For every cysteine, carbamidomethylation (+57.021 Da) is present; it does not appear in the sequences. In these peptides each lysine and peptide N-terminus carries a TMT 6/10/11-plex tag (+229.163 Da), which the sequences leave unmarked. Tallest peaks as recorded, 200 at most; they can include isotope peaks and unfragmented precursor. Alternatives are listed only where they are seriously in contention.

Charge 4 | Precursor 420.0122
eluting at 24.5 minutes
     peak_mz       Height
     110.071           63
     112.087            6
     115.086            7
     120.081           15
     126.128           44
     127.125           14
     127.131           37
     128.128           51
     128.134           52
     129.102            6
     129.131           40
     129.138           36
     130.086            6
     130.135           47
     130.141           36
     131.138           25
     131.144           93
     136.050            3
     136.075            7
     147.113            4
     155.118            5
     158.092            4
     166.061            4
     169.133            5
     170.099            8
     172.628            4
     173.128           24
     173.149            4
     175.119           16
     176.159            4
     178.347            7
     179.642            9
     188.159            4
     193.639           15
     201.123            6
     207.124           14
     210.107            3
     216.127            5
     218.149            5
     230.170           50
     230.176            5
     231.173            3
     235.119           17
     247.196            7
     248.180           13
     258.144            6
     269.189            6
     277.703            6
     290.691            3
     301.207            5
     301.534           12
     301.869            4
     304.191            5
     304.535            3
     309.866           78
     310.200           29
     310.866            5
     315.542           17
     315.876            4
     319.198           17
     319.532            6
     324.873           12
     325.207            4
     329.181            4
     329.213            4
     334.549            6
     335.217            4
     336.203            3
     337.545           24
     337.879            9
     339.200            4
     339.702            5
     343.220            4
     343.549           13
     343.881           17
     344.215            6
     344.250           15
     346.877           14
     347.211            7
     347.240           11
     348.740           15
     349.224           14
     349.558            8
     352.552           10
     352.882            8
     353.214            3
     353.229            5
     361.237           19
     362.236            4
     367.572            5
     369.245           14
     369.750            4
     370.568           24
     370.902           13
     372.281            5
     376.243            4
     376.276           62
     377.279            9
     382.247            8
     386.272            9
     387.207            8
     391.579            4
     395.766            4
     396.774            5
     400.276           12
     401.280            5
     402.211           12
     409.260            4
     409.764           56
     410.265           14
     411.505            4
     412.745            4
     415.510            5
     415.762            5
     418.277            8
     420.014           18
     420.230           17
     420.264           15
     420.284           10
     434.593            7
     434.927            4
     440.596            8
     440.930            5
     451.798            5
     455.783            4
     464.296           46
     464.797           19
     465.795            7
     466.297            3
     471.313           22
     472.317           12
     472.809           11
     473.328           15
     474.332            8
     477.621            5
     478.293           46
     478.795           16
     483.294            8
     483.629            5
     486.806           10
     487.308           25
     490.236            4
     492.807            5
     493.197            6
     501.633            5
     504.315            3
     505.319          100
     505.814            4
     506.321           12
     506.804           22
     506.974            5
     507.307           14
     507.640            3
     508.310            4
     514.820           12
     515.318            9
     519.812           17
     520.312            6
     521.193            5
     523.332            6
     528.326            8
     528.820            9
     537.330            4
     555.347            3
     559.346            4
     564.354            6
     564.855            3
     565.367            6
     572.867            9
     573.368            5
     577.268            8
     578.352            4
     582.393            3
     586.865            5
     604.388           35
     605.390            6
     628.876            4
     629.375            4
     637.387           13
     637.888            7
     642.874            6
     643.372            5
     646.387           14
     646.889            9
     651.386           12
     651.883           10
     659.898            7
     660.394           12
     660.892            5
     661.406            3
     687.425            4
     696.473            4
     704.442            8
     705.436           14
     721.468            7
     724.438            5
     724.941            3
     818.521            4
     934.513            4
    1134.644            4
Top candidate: RPVRPHTVEK [near certain]
PTMs: only the fixed ones
Monoisotopic mass: 1676.0252 Da
Precursor error: -3.2 ppm
Bond coverage: 7 of 9
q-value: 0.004
Taxon: Homo sapiens
Order not fixed by the main ion series: P2-V3, R4-P5
Annotated peaks: 376.276 y1, 505.319 y2, 604.388 y3, 705.436 y4, 646.387 y9²⁺, 386.272 b1, 193.639 b1²⁺, 582.393 b3, 418.277 b5²⁺, 486.806 b6²⁺, 324.873 b6³⁺, 537.330 b7²⁺, 586.865 b8²⁺, 391.579 b8³⁺, 651.386 b9²⁺, 434.593 b9³⁺, 487.308 y2-H2O, 687.425 y4-H2O, 412.745 y5-H2O²⁺, 637.387 y9-H2O²⁺, 565.367 b3-NH3, 721.468 b4-NH3, 361.237 b4-NH3²⁺, 818.521 b5-NH3, 409.764 b5-NH3²⁺, 478.293 b6-NH3²⁺, 528.326 b7-H2O²⁺, 528.820 b7-NH3²⁺, 578.352 b8-NH3²⁺, 642.874 b9-NH3²⁺, 415.510 precursor-H2O⁴⁺, 415.762 precursor-NH3⁴⁺, 420.014 precursor⁴⁺, 353.229 PVR internal, 110.071 imm(H), 112.087 imm(R-NH3), 230.170 tag ion, 126.128 reporter, 127.125 reporter, 127.131 reporter, 128.128 reporter, 128.134 reporter, 129.131 reporter, 129.138 reporter, 130.135 reporter, 130.141 reporter, 131.138 reporter, 131.144 reporter, 231.173 tag ion isotope, 325.207 b6³⁺ isotope, 377.279 y1 isotope, 410.265 b5-NH3²⁺ isotope, 420.264 precursor⁴⁺ isotope, 434.927 b9³⁺ isotope, 478.795 b6-NH3²⁺ isotope, 506.321 y2 isotope, 605.390 y3 isotope, 637.888 y9-H2O²⁺ isotope, 643.372 b9-NH3²⁺ isotope, 646.889 y9²⁺ isotope, 651.883 b9²⁺ isotope

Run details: The study covers Homo sapiens and Mus musculus. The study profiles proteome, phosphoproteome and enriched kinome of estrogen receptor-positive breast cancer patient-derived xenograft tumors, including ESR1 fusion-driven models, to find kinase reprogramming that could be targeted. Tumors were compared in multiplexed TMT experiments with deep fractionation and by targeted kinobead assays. Sample conditions: material: patient-derived xenograft tumor; clinical group: ER-positive breast cancer; fraction: 04. Proteolysis: trypsin. Instrument: LTQ Orbitrap; fragmentation: HCD.